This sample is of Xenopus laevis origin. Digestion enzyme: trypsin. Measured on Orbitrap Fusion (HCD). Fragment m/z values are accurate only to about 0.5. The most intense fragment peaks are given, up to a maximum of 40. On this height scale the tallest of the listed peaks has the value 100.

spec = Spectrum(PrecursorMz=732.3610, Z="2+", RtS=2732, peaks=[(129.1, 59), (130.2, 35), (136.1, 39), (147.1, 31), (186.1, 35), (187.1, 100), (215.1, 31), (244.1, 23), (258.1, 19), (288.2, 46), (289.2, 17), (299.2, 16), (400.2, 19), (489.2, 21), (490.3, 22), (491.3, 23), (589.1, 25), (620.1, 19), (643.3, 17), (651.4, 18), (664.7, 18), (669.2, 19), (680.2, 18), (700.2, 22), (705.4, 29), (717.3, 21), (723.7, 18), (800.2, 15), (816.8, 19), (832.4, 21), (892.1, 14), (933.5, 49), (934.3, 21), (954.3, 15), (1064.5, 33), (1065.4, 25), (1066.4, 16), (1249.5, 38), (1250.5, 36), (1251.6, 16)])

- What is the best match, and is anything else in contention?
  TLGQMTDQVSDLR - 99%

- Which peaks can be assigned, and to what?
  187.1,a(2)
933.5,y(8)
288.2,y(2)
1249.5,y(11)
1250.5,y(11) iso1
1064.5,y(9)
215.1,b(2)
1065.4,y(9) iso1
244.1,a(3)
490.3,y(4)
934.3,y(8) iso1
832.4,y(7)
717.3,y(6)
400.2,b(4)

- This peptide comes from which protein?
  Vinculin (vcl.S, A0A8J0U1K5), residues 327 to 339.

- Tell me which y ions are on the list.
  y2, y4, y6, y7, y8, y9 and y11.